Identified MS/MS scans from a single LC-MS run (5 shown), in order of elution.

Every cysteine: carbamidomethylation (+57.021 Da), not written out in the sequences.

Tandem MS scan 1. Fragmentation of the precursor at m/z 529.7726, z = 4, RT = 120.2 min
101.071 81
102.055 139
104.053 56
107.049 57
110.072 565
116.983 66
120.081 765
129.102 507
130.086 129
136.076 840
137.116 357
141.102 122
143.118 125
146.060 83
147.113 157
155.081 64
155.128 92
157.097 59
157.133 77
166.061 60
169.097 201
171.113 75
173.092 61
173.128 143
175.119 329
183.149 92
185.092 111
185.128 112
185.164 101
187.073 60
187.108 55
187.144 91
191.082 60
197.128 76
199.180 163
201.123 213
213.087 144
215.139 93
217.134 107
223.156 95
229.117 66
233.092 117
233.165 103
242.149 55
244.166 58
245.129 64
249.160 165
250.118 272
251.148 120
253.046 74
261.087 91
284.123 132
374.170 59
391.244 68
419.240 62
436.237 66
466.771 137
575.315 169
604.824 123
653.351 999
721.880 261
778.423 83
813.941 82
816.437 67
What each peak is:
mz,ion
175.119,y1+ +R
466.771,y7++
604.824,y9++ +FE
653.351,y10++ +P
721.880,y11++ +H
778.423,y12++ +L
813.941,y13++ +A
575.315,y14+++ +P
816.437,y6-NH3+
261.087,b2-NH3+
250.118,a2+
141.102,int PA-CO
157.133,int AL-CO
169.097,int PA
185.092,int DP-CO
185.128,int AL
197.128,int VP
201.123,int EV-CO
213.087,int DP
217.134,int PF-CO
223.156,int LH-CO
229.117,int EV
245.129,int PF
251.148,int LH
284.123,int DPA
374.170,int PFE
419.240,int PALH
102.055,Imm-E
110.072,Imm-H
120.081,Imm-F
136.076,Imm-Y
Best candidate: NYDPALHPFEVPREYIR, 99%
Protein: DDB1- and CUL4-associated factor 13 (DCAF13, Q9NV06)
Protein positions: 27-43

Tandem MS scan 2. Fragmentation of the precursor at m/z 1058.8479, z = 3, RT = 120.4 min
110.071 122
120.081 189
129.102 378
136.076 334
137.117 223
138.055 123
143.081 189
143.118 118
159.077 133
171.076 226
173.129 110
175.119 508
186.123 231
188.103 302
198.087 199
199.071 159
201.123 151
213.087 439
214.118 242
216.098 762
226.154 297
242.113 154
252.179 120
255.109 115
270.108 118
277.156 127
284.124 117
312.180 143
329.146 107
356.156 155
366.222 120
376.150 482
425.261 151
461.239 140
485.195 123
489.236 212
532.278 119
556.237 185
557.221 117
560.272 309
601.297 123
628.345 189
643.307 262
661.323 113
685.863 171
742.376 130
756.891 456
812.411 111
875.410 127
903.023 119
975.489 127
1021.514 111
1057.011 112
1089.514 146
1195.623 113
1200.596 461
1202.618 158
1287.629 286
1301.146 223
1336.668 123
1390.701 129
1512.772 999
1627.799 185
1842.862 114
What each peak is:
mz,ion
175.119,y1+ +R
312.180,y2+ +H
425.261,y3+ +I
812.411,y6+ +CQV
975.489,y7+ +Y
1200.596,y9+ +PQ
1287.629,y10+ +S
1512.772,y12+ +PK
756.891,y12++
1627.799,y13+ +D
1021.514,y17++
1057.011,y18++ +A
1301.146,y22++
1336.668,y23++ +A
216.098,b2+ +NT
198.087,b2-H2O+
199.071,b2-NH3+
255.109,b3-H2O+
356.156,b4-H2O+
485.195,b5-H2O+
556.237,b6-H2O+
557.221,b6-NH3+
188.103,a2+
159.077,int TG
173.129,int TV-CO
201.123,int TV
213.087,int PD
226.154,int PK
277.156,int YL
284.124,int APD
376.150,int PDY
489.236,int PDYL
560.272,int PDYLA
661.323,int PDYLAT
110.071,Imm-H
136.076,Imm-Y
Best candidate: NTGTEAPDYLATVDVDPKSPQYCQVIHR, 99%
Protein: Methanethiol oxidase (SELENBP1, Q13228)
Protein positions: 35-62

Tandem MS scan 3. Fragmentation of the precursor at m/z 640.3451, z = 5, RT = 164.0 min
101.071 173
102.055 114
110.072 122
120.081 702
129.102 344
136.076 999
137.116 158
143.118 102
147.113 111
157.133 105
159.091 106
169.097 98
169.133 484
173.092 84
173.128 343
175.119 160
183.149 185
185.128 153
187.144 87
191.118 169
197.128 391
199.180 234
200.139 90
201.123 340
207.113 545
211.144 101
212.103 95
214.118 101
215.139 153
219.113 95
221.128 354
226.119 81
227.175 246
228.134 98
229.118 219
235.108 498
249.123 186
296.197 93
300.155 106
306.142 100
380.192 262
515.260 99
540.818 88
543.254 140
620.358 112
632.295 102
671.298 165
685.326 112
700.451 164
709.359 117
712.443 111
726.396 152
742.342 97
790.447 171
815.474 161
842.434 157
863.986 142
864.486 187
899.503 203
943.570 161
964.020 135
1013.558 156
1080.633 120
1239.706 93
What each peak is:
mz,ion
147.113,y1+ +K
700.451,y6+
815.474,y7+ +D
943.570,y8+ +K
1080.633,y9+ +H
540.818,y9++
790.447,y14++
863.986,y15++ +F
899.503,y16++ +A
964.020,y17++ +E
1013.558,y18++ +V
235.108,b2+ +AY
306.142,b3+ +A
685.326,b8+
129.102,y1-H2O+
207.113,a2+
212.103,int PGG
226.119,int APG
296.197,int PVV
300.155,int VEA
380.192,int PGGPA
543.254,int PGGPAY
101.071,Imm-Q
102.055,Imm-E
110.072,Imm-H
120.081,Imm-F
136.076,Imm-Y
864.486,y15++ isotope
Best candidate: AYAPGGPAYQPVVEAFGTDILHKDGIINRK, 90%
Protein: Bifunctional coenzyme A synthase (COASY, Q13057)
Protein positions: 395-424

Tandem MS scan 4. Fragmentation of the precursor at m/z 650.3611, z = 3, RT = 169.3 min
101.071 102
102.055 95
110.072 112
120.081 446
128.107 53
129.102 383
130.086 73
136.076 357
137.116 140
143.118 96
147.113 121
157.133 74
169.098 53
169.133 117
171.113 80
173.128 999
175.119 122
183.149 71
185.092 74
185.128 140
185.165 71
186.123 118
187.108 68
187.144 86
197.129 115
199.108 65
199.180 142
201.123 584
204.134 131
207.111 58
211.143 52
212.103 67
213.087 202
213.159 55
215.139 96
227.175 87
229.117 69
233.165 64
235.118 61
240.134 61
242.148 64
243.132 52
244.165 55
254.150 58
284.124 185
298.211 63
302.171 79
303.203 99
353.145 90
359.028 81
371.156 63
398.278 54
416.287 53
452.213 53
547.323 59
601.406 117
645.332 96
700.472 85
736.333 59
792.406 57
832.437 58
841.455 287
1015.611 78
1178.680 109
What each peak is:
mz,ion
147.113,y1+ +K
204.134,y2+ +G
303.203,y3+ +V
416.287,y4+ +I
601.406,y6+ +GK
700.472,y7+ +V
1015.611,y10+ +SDI
1178.680,y11+ +Y
201.123,b2+ +TV
302.171,b3+ +T
129.102,y1-H2O+
130.086,y1-NH3+
186.123,y2-H2O+
187.108,y2-NH3+
398.278,y4-H2O+
173.128,a2+
284.124,int PDA
371.156,int PDAS
136.076,Imm-Y
Best candidate: TVTPDASVYSDIVGKIVGK, 99%
Protein: TBC1 domain family member 24 (TBC1D24, Q9ULP9)
Protein positions: 66-84

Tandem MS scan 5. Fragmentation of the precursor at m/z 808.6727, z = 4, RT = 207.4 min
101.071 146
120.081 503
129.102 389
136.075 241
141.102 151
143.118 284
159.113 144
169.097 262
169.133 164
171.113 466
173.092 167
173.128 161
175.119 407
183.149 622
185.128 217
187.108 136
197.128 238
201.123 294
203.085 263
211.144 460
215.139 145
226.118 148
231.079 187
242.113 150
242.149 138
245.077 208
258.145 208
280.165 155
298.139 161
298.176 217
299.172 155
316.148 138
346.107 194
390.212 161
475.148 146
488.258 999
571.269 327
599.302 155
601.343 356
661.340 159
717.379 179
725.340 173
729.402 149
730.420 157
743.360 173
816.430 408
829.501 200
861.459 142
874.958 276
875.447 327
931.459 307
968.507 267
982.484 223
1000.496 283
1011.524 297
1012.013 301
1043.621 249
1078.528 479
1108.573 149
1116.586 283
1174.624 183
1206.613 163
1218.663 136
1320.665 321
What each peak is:
mz,ion
175.119,y1+ +R
488.258,y5+
601.343,y6+ +L
729.402,y7+ +Q
816.430,y8+ +S
931.459,y9+ +D
1078.528,y10+ +F
1206.613,y11+ +K
1320.665,y12+ +N
717.379,y13++ +I
874.958,y16++ +DSL
1011.524,y19++ +SSV
1116.586,y21++ +PL
171.113,b2+ +VA
258.145,b3+ +S
1000.496,b11+
982.484,b11-H2O+
143.118,a2+
141.102,int AP-CO
159.113,int SV-CO
169.097,int AP
173.092,int TA
173.128,int LS-CO
183.149,int PL-CO
187.108,int SV
197.128,int TI-H2O
201.123,int LS
211.144,int PL
215.139,int TI
242.113,int SPG
242.149,int QL
280.165,int PLS-H2O
298.139,int DSL-H2O
298.176,int PLS
299.172,int QLG
316.148,int DSL
390.212,int NKF
571.269,int PGSTID
599.302,int PLSSVD
101.071,Imm-Q
120.081,Imm-F
Best candidate: VASPGSTIDTAPLSSVDSLINKFDSQLGGQAR, 90%
Protein: Cingulin (CGN, Q9P2M7)
Protein positions: 163-194

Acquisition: Sample organism: Homo sapiens. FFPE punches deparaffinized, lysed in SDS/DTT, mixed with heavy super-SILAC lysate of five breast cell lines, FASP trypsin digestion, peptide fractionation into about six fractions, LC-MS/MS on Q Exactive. Experimental condition: material: breast tumour tissue (FFPE) spiked with super-SILAC mix. For digestion, trypsin was used. The method of fragmentation was HCD.